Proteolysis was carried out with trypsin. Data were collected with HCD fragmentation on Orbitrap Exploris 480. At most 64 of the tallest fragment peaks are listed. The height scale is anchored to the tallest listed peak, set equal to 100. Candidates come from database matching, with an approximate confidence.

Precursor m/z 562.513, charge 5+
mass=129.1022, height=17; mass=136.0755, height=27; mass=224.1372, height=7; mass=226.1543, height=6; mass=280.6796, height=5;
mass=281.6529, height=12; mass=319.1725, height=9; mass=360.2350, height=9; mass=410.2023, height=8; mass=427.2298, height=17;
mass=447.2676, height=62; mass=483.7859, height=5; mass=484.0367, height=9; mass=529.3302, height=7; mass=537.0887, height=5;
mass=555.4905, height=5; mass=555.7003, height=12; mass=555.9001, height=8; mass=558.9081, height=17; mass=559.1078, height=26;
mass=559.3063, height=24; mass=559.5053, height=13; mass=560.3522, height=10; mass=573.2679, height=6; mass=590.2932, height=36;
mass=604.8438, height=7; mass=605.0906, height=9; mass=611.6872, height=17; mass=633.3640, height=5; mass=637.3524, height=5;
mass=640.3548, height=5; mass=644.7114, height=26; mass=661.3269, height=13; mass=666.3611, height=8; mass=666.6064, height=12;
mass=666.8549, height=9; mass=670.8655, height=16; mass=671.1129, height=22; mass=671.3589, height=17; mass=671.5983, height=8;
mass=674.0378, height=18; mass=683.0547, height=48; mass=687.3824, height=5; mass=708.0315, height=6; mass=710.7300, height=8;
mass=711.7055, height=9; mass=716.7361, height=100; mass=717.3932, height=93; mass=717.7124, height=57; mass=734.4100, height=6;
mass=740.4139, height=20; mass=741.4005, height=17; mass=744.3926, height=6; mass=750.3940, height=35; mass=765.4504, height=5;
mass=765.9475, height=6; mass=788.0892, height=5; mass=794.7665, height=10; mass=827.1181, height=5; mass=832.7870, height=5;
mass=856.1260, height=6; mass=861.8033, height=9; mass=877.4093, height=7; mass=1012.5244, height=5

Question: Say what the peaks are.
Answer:
360.24,y3 +GRK
447.27,y4 +S
224.14,y4^2
560.35,y5 +L
280.68,y5^2
529.33,y9^2
765.45,y13^2
611.69,y15^3 +FR
644.71,y16^3 +V
683.05,y17^3 +D
716.74,y18^3 +T
740.41,y19^3 +A
794.77,y20^3 +Y
832.79,y21^3 +N
226.15,b2 +KP
427.23,b4 +SN
590.29,b5 +Y
661.33,b6 +A
877.41,b8 +TD
750.39,b19^3
788.09,b20^3 +L
129.10,y1-H2O
410.20,b4-NH3
573.27,b5-NH3
558.91,precursor-H2O^5
559.11,precursor-NH3^5
136.08,immonium Y
559.31,precursor-NH3^5 13C
559.51,precursor-NH3^5 13C2
765.95,y13^2 13C

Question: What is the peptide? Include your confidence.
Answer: KPSNYATDVFRPLFDRLEVLSGRK
How sure: 99%
Could also be: -

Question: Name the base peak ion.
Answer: Peak at m/z 716.7361, assigned y18^3: the last 18 residues (TDVFRPLFDRLEVLSGRK), charge 3+.

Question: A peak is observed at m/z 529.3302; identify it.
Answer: The signal at m/z 529.3302 corresponds to y9^2, namely the last 9 residues (RLEVLSGRK), charge 2+.

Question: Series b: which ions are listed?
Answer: b2, b4, b5, b6, b8, b19 and b20.